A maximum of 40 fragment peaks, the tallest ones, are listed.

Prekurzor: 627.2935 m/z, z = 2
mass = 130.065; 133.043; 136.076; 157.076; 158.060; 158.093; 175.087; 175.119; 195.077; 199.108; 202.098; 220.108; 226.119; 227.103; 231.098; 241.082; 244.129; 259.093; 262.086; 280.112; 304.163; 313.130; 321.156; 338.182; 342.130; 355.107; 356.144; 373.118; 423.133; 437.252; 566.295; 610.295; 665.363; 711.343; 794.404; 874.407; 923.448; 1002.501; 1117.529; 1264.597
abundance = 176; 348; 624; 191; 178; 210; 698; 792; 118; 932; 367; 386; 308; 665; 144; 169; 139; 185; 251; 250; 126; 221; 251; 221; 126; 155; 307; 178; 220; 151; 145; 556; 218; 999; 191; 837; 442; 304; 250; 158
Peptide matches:
1) W(+15.99)QEEVEVYR, probability 0.70
Neutral mass: 1252.572 Da
Peak assignments:
ion	m/z
immonium Y	136.08
y1-17	158.09
a1	175.09
y1	175.12
b2-18	313.13
y2-17	321.16
y2	338.18
y3	437.25
y4	566.30
y5	665.36
y6	794.40
y7	923.45

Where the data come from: Sample origin: Equus caballus. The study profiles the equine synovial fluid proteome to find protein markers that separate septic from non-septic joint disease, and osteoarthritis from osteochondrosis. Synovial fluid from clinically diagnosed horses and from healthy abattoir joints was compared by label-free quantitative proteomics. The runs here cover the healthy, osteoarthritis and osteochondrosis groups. Conditions of this sample: material: synovial fluid; health: osteoarthritis; extract: ProteoMiner low-abundance protein enrichment, on-bead tryptic digest. Proteins were subjected to digestion with trypsin. Mass spectrometer: Q Exactive.